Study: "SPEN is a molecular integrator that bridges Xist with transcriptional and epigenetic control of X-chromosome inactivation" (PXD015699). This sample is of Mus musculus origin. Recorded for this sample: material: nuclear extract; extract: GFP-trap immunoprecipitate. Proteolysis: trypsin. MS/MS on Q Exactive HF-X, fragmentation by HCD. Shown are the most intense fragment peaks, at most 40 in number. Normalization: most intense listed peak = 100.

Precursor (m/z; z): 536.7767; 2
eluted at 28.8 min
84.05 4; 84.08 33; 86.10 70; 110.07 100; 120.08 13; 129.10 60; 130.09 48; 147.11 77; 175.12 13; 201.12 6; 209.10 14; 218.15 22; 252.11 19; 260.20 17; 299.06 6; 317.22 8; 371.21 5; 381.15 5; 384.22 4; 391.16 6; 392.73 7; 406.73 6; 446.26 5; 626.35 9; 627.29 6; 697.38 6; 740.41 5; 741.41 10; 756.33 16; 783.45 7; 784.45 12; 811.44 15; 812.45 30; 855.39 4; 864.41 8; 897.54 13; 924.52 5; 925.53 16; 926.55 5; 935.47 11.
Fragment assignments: y1 at 147.11, y2 at 218.15, y3 at 317.22, y4 at 446.26, b2 at 252.11, b3 at 381.15, b5 at 627.29, b6 at 756.33, b7 at 855.39, y1-H2O at 129.10, y1-NH3 at 130.09, y2-NH3 at 201.12, internal NEF at 391.16, immonium E-H2O at 84.05, immonium K-NH3 at 84.08, immonium H at 110.07, immonium F at 120.08
Match: HNEFVEVAK
Reliability: firm
Modifications: none
Calculated monoisotopic mass: 1071.5349 Da
Explained intensity: 60%
Cleavages seen: 6 of 8
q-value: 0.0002
Organism: Mus musculus
Observed mass: 1071.539 Da
Residues the ladder does not order: H1-N2, F4-V5